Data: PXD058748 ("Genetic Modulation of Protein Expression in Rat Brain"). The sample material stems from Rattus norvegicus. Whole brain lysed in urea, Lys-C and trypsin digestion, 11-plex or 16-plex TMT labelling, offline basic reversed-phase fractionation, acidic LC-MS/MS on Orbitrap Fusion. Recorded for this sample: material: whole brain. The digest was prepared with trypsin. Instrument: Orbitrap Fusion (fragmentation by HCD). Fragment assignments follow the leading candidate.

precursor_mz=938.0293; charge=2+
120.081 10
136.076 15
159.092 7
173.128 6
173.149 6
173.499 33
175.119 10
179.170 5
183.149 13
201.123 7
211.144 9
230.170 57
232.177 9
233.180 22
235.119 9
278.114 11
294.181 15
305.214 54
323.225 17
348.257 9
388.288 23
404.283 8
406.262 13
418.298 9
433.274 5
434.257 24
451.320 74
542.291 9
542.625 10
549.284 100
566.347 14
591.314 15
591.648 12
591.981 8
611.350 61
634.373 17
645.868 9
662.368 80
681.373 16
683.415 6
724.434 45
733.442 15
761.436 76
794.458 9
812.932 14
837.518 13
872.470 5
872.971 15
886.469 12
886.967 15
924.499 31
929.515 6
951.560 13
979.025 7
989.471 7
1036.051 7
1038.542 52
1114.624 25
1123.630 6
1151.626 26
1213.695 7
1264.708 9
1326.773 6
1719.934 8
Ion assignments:
mz,ion
451.32,y1 +K[TMTpro]
611.35,y2 +C[Carbamidomethyl]
724.43,y3 +I
837.52,y4 +I
951.56,y5 +N
1114.62,y6 +Y
1213.70,y7 +V
1326.77,y8 +L
434.26,b1 +[TMTpro]-E
549.28,b2 +D
662.37,b3 +L
761.44,b4 +V
924.50,b5 +Y
1038.54,b6 +N
1151.63,b7 +I
1264.71,b8 +I
406.26,a1
634.37,a3
733.44,a4
1123.63,a7
929.52,parent-NH3(2+)
278.11,internal YN
136.08,Imm-Y
305.21,cleaved tag
Leading candidate: [TMTpro]-EDLVYNIIC[Carbamidomethyl]K[TMTpro]
Certainty: 99%
PTMs: a TMTpro tag on the N-terminus, carbamidomethylation on C9 and a TMTpro tag on K10
Mass error: -1.5 ppm
Intensity explained: 61%
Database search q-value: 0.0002
Residues whose order the peaks leave open: none